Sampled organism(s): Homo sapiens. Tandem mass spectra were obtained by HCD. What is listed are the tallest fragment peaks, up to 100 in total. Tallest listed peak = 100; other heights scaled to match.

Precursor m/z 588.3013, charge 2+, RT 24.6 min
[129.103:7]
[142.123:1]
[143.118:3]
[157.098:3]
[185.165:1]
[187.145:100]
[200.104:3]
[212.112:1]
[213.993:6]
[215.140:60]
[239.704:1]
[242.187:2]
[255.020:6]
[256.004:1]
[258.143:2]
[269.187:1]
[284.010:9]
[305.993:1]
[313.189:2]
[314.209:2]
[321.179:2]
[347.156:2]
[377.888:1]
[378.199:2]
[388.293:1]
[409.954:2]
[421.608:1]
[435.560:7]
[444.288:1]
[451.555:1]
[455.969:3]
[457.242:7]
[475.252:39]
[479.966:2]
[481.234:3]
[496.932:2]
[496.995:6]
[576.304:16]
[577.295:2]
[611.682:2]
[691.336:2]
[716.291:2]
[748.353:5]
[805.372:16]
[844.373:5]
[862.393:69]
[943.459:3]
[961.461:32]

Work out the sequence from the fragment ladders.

The neutral mass of the precursor (m/z 588.3013, 2+) is 1174.588 Da.

y series (read from the C-terminus; start 19.018, water plus a proton):
y? 321.179: +302.161 = a stretch of undetermined residues
y? 378.199: +57.020 = G
y? 475.252: +97.053 = P
y? 576.304: +101.052 = T
y? 691.336: +115.032 = D
y? 748.353: +57.017 = G
y? 805.372: +57.019 = G
y? 862.393: +57.021 = G
y? 961.461: +99.068 = V
Last y -> MH+ (whole peptide): 214.13 = possibly L/I + T (order not shown)

Stepping through the b ions from the N-terminus, beginning from a proton (1.007):
b2 215.140: +214.133 = possibly L/I + T (order not shown)
b3 314.209: +99.069 = V

From these steps alone: [214.133]VGGGDTPG[302.161].

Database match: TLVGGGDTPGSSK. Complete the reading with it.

214.133: TL, 214.132 by calculation
302.161: SSK, 302.159 by calculation
Total: 1174.583 Da calculated, 1174.588 Da from the precursor.

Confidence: 99%
Peak annotations: 129.10 is y1-H2O, 157.10 is internal VG, 187.15 is a2, 215.14 is b2, 314.21 is b3, 321.18 is y3, 378.20 is y4, 457.24 is y5-H2O, 475.25 is y5, 481.23 is y11(2+), 576.30 is y6, 691.34 is y7, 748.35 is y8, 805.37 is y9, 844.37 is y10-H2O, 862.39 is y10, 943.46 is y11-H2O, 961.46 is y11